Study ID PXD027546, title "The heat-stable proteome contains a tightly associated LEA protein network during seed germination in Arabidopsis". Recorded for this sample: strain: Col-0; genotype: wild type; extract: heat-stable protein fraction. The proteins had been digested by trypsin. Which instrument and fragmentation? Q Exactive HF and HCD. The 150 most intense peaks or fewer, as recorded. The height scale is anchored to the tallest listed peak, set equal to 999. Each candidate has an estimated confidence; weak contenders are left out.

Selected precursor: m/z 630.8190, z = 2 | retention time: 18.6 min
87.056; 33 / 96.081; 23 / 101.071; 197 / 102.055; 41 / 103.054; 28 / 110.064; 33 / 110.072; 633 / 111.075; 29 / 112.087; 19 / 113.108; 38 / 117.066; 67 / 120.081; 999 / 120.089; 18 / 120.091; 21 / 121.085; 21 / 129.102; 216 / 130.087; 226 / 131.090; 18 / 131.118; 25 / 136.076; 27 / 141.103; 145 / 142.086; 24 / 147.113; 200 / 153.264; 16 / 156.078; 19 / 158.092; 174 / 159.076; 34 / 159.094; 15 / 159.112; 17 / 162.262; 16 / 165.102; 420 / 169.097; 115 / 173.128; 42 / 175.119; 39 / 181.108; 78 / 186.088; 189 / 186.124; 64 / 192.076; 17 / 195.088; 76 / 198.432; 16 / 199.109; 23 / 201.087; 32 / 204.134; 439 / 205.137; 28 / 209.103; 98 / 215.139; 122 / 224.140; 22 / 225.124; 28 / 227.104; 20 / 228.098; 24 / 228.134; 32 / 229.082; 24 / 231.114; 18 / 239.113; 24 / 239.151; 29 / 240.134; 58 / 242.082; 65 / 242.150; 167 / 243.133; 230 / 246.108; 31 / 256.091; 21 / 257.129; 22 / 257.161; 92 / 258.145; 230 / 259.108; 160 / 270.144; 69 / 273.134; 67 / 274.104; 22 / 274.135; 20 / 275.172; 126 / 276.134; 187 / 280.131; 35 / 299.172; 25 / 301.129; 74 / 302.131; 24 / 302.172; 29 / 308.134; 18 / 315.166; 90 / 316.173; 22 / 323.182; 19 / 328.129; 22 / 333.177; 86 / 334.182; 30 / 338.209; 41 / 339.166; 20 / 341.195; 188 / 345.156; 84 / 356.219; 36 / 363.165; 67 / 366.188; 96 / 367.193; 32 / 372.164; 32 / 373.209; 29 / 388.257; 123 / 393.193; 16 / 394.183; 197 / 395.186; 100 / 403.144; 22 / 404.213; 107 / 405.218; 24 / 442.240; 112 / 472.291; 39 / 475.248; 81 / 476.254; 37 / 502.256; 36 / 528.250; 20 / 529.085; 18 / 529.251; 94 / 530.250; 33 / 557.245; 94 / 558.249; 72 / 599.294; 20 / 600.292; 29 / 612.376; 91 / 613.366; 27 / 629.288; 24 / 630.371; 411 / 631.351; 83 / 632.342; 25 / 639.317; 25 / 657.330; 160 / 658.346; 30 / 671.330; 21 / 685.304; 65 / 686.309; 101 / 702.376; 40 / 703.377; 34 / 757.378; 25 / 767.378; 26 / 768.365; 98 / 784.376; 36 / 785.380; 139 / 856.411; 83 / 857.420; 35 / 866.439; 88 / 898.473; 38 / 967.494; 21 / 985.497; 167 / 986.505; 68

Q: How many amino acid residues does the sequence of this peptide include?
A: Its length is 11 residues.

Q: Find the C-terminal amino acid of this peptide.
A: Lysine (K)

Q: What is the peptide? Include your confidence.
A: FQSLQSQTHGK
Chance of being right: 0.99

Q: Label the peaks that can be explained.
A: Q immonium = 101.071, H immonium = 110.072, H immonium isotope = 111.075, F immonium = 120.081, F immonium isotope = 121.085, y1-18 = 129.102, y1-17 = 130.087, y1-17 isotope = 131.090, y1 = 147.113, y2-18 = 186.124, int HG = 195.088, y2 = 204.134, y2 isotope = 205.137, int TH = 239.113, int LQ = 242.150, b2-17 = 259.108, b2 = 276.134, y3-18 = 323.182, y3 = 341.195, b3-18 = 345.156, b3 = 363.165, y7^2+ = 393.193, y4 = 442.240, b9^2+ = 529.251, y6-18 = 639.317, y6 = 657.330, y7-18 = 767.378, y7-17 = 768.365, y7 = 785.380, y8 = 898.473, y9-18 = 967.494, y9 = 985.497, y9 isotope = 986.505

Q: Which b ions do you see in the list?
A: b2, b3 and b9.

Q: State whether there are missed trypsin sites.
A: Zero missed sites.

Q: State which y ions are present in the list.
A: y1, y2, y3, y4, y6, y7, y8 and y9.

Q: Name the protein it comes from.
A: (thale cress) hypothetical protein (At4g37300, A0A7G2F438), residues 66 to 76; number of other genes with the same peptide: 2.